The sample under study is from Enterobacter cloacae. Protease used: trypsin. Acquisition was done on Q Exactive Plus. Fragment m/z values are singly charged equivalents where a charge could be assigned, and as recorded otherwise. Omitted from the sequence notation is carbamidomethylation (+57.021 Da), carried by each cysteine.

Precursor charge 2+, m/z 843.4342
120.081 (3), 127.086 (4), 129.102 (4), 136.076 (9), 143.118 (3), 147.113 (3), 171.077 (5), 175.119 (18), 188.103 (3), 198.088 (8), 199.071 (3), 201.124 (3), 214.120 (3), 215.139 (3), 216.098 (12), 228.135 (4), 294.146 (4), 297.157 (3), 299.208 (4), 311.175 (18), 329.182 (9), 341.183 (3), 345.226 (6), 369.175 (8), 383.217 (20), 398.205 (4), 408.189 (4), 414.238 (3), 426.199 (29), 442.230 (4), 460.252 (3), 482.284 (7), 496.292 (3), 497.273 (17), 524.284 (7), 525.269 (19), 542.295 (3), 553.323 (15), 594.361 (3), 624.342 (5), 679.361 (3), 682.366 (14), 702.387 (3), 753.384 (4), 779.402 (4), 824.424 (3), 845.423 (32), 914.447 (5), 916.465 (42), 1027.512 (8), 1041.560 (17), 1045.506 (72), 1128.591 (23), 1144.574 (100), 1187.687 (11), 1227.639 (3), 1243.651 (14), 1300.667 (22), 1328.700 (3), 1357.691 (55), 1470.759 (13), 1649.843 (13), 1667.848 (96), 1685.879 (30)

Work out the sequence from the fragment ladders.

The neutral mass of the precursor (m/z 843.4342, 2+) is 1684.854 Da.

y ions in order from the C-terminus, measured from water plus a proton (19.018):
y1 175.119: +156.101 = R
y3 383.217: +208.098 = maybe A + H; order not shown
y4 482.284: +99.067 = V
y5 553.323: +71.039 = A
y6 682.366: +129.043 = E
y7 845.423: +163.057 = Y
y8 916.465: +71.042 = A
y9 1045.506: +129.041 = E
y10 1144.574: +99.068 = V
y11 1243.651: +99.077 = V
y12 1300.667: +57.016 = G
y13 1357.691: +57.024 = G
y14 1470.759: +113.068 = L/I
Spacing between the final y ion and MH+: 215.10 = maybe N + T, or Q + S; order not shown

b series, read from the N-terminus, beginning at a proton (1.007):
b2 216.098: +215.091 = maybe N + T, or Q + S; order not shown
b3 329.182: +113.084 = L/I
b 542.295: +213.113 = maybe G + R, or N + V; order not shown

Result: <gap 215.091>LGGVVEAYEAV<gap 208.098>R, incomplete where a mass is shown. L stands for leucine or isoleucine, which have the same mass.

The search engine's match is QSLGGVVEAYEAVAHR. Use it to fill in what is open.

QS weighs 215.091, for the gap of 215.091.
AH weighs 208.096, for the gap of 208.098.
The peptide's calculated mass is 1684.853 Da.

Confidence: high, 99%
Fragment assignments:
mz,ion
1144.574,y10
1045.506,y9
1357.691,y13
916.465,y8
845.423,y7
426.199,b5-NH3
1300.667,y12
383.217,y3
525.269,b6-NH3
175.119,y1
311.175,b3-H2O
553.323,y5
682.366,y6
1243.651,y11
1470.759,y14
216.098,b2
136.076,imm(Y)
329.182,b3
369.175,b4-NH3
198.088,b2-H2O
1027.512,y9-H2O
482.284,y4
524.284,b6-H2O
624.342,b7-NH3
228.135,int LGG
779.402,y15 2+
753.384,b8-NH3
188.103,a2
214.120,int GGV
201.124,int SL
824.424,b9-NH3
542.295,b6
199.071,b2-NH3